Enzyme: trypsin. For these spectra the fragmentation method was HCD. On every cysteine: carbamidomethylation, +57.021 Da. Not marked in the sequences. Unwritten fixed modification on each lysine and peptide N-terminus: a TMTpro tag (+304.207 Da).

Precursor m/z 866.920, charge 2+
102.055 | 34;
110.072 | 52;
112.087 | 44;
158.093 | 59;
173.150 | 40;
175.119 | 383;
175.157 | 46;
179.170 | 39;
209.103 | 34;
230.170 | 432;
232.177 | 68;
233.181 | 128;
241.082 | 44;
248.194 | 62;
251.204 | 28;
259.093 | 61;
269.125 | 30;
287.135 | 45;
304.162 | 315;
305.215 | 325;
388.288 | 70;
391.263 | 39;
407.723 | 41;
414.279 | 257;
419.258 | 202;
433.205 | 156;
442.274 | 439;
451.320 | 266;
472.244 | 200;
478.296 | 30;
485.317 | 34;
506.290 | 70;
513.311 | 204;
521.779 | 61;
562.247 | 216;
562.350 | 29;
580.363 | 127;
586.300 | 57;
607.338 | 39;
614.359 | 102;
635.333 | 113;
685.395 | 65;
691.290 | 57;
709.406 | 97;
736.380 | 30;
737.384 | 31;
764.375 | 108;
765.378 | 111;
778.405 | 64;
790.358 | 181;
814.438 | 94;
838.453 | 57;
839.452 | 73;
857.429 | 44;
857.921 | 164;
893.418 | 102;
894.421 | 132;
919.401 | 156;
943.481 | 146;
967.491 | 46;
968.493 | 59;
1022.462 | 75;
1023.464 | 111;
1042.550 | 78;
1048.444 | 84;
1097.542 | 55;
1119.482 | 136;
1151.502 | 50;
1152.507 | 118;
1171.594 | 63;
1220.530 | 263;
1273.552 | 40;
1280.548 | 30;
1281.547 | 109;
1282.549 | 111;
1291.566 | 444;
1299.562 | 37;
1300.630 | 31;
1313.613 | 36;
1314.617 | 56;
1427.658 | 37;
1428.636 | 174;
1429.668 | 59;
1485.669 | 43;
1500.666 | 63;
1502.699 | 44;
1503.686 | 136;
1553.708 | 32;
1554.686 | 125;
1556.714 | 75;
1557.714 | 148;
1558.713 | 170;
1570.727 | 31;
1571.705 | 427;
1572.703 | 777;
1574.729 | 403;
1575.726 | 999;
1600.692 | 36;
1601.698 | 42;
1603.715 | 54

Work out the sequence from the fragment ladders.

The precursor, m/z 866.920 with charge state 2+, has neutral mass 1731.825 Da.

For the y series, read from the C-terminus and start from water plus a proton (19.018):
y1 175.119: +156.101 = R
y2 304.162: +129.043 = E
y3 433.205: +129.043 = E
y4 562.247: +129.042 = E
y5 691.290: +129.043 = E
y6 790.358: +99.068 = V
y7 919.401: +129.043 = E
y8 1048.444: +129.043 = E
y9 1119.482: +71.038 = A
y10 1220.530: +101.048 = T
y11 1291.566: +71.036 = A
Last y -> MH+ (whole peptide): 441.27 = H with the terminal +304.21

b series, N-terminal residue first, counted from a proton (1.007):
b1 442.274: +441.267 = H with the terminal +304.21
b2 513.311: +71.037 = A
b3 614.359: +101.048 = T
b4 685.395: +71.036 = A
b5 814.438: +129.043 = E
b6 943.481: +129.043 = E
b7 1042.550: +99.069 = V
b8 1171.594: +129.044 = E
b9 1300.630: +129.036 = E
b10 1429.668: +129.038 = E
b11 1558.713: +129.045 = E
Delta mass, final b ion to full peptide (MH+ minus water): 156.11 = R

The peptide comes out as HATAEEVEEEER, calculated mass 1731.824 Da.

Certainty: 99%
Annotated peaks: imm(E) (102.055); imm(H) (110.072); imm(R-NH3) (112.087); y1-NH3+ (158.093); y1+ (175.119); y2-NH3+ (287.135); y2+ (304.162); cleaved tag (305.215); a1+ (414.279); y3+ (433.205); b1+ (442.274); b6++ (472.244); a2+ (485.317); b2+ (513.311); b7++ (521.779); y4+ (562.247); b8++ (586.300); b3+ (614.359); b4+ (685.395); y5+ (691.290); y6+ (790.358); b5+ (814.438); p-H2O++ (857.921); y7+ (919.401); b6+ (943.481); b7+ (1042.550); y8+ (1048.444); y9+ (1119.482); b8+ (1171.594); y10+ (1220.530); y11-H2O+ (1273.552); y11+ (1291.566); b9+ (1300.630); b10+ (1429.668); b11+ (1558.713)